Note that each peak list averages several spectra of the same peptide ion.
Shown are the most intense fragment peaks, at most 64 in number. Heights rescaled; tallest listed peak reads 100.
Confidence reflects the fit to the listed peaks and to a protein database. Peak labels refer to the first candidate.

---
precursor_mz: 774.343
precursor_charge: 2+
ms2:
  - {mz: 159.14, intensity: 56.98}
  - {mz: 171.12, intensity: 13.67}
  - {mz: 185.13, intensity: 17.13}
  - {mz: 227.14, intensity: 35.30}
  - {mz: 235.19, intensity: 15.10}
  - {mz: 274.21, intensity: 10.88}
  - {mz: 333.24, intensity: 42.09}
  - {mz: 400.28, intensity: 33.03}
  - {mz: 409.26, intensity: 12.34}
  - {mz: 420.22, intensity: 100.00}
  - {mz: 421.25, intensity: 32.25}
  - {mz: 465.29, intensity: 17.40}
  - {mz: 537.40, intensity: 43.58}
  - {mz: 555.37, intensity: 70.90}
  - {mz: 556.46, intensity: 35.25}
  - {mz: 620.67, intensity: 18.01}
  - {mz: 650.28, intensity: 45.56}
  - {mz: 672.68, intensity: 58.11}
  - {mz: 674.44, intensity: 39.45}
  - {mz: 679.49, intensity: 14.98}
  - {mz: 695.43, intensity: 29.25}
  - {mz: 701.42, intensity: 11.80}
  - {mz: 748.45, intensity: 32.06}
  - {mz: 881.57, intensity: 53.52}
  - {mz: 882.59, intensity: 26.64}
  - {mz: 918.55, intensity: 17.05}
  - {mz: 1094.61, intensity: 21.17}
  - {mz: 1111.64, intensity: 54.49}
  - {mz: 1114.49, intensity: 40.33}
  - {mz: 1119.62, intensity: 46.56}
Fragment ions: [(881.57, "y8"), (1111.64, "y10"), (620.67, "y11++"), (672.68, "b11++"), (701.42, "b12++"), (1094.61, "y10-NH3"), (409.26, "a3"), (882.59, "y8 13C")]
What it could be:
- C(cam)FEDDDIVHVNGK [90%]
Modifications: carbamidomethylation on C1; Molecular formula: C65H98N18O24S; Theoretical neutral mass: 1546.6722 Da

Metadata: The sample material stems from Zea mays. Note that fragmentation was by HCD. Fragment m/z values are accurate only to about 0.5.